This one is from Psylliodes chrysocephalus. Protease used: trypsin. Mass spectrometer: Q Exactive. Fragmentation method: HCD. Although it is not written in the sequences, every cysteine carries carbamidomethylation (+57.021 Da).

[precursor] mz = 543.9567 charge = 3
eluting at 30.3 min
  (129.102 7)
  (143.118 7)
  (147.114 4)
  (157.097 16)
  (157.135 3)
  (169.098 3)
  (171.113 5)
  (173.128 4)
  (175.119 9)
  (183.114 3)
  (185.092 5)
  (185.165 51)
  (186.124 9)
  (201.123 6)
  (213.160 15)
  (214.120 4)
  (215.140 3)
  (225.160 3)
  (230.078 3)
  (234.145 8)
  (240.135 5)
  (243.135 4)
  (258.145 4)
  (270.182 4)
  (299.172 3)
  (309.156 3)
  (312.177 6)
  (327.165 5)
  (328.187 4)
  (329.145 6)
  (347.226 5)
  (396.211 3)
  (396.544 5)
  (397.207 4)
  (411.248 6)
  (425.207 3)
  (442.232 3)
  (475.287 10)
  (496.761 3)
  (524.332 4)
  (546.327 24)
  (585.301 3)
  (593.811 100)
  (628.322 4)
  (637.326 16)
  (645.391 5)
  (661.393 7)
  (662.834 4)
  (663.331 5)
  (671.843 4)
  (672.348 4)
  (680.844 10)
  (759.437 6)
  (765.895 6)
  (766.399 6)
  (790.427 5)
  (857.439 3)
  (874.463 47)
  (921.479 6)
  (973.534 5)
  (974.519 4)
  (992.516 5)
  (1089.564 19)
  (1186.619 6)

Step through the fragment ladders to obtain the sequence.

From precursor m/z 543.9567 and charge 3+, the neutral mass comes to 1628.848 Da.

y series | from C-terminus | start H2O + H+ (19.018):
y1 175.119: +156.101 = R
y2 312.177: +137.058 = H
y3 411.248: +99.071 = V
y4 524.332: +113.084 = L/I
y5 661.393: +137.061 = H
y6 790.427: +129.034 = E
y7 921.479: +131.052 = M
y8 992.516: +71.037 = A
y9 1089.564: +97.048 = P
y10 1186.619: +97.055 = P
How far from the last y ion to MH+? 443.24 = an unresolved gap

We read the b series from the N-terminus, starting from a proton (1.007):
b ion 157.097: +156.090 = possibly R, or G + V
b ion 270.182: +113.085 = L/I

b 270.182 plus y 1186.619 differs from the neutral mass plus two protons by 174.06 = possibly S + S

Together the steps give <156.090>L<174.06>PPAMEHLVHR, with each open stretch written as its mass. Any L could be I.

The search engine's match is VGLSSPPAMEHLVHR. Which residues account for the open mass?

The gap of 156.090 is VG, calculated 156.090.
The gap of 174.06 is SS, calculated 174.064.
Calculated mass 1628.846 Da; observed 1628.848 Da.

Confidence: high, 99%
Peaks accounted for: y10²⁺ (593.81) | int(LV-CO) (185.17) | y9 (1089.56) | b2 (157.10) | y11²⁺ (637.33) | int(LV) (213.16) | y12²⁺ (680.84) | y1 (175.12) | int(GL-CO) (143.12) | y5 (661.39) | a2 (129.10) | y14²⁺ isotope (766.40) | y10 (1186.62) | y7 (921.48) | int(LS) (201.12) | y14²⁺ (765.90) | y3 (411.25) | y2 (312.18) | y6 (790.43) | int(GL) (171.11) | y8 (992.52) | int(GLS-H2O) (240.14) | int(SP) (185.09) | int(LS-CO) (173.13) | y4 (524.33) | int(GLS) (258.15) | y12-H2O²⁺ isotope (672.35) | b3 (270.18) | y12-H2O²⁺ (671.84) | y11-H2O²⁺ (628.32) | y10-NH3²⁺ (585.30) | int(PA) (169.10) | y8²⁺ (496.76) | int(LS-H2O) (183.11)